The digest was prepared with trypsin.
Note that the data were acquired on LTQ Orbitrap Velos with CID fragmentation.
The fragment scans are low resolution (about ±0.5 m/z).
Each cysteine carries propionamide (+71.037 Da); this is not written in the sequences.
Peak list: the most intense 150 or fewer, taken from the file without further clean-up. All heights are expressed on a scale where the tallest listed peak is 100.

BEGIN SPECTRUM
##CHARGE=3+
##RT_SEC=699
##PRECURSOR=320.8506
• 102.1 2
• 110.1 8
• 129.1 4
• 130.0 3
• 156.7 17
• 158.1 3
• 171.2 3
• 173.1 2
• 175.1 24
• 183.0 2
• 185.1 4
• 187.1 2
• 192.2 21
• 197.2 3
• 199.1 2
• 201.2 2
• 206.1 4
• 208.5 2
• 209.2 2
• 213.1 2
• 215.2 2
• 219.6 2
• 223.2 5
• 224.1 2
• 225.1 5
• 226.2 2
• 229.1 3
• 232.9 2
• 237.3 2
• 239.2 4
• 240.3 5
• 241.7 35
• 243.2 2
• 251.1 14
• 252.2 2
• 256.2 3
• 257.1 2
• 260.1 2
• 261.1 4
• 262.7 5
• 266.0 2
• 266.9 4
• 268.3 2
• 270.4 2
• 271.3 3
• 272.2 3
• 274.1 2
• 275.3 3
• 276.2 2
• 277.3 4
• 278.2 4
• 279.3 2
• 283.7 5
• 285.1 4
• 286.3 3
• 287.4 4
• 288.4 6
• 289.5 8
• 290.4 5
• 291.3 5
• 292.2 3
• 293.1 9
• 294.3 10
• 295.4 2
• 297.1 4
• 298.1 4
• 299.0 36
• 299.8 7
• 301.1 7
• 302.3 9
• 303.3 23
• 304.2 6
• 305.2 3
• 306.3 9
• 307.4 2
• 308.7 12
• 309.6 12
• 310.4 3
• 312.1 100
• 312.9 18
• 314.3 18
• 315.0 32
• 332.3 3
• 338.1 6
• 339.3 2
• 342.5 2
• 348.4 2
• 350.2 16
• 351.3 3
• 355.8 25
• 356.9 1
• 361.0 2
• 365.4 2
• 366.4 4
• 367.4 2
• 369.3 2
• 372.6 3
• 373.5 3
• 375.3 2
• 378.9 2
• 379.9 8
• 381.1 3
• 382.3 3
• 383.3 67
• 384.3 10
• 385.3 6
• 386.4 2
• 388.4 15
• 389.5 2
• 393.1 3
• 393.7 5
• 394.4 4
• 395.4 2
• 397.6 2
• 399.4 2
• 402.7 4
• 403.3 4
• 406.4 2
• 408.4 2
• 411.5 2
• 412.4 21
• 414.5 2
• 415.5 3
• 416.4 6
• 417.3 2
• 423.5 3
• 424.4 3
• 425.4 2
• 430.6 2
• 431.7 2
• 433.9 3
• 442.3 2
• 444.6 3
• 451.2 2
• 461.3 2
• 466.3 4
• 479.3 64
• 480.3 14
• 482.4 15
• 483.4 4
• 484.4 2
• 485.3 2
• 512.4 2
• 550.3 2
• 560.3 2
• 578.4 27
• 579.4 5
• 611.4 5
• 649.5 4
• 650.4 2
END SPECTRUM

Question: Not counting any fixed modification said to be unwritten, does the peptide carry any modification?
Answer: None.

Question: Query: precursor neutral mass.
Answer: Take the m/z, subtract 1.00728, multiply what remains by 3, and you get 959.530 Da.

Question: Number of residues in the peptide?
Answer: Its length is 8 residues.

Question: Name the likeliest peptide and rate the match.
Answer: HLVEVAHR
Certainty: 0.99

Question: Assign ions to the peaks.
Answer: 110.1: Imm-H | 156.7: y2(2+) | 175.1: y1 | 192.2: y3(2+) | 241.7: y4(2+) | 251.1: b2 | 306.3: y5(2+) | 312.1: y2 | 315.0: p-H2O(3+) | 350.2: b3 | 351.3: b3 M+1 | 355.8: y6(2+) | 383.3: y3 | 384.3: y3 M+1 | 412.4: y7(2+) | 479.3: b4 | 480.3: b4 M+1 | 482.4: y4 | 483.4: y4 M+1 | 578.4: b5 | 579.4: b5 M+1 | 611.4: y5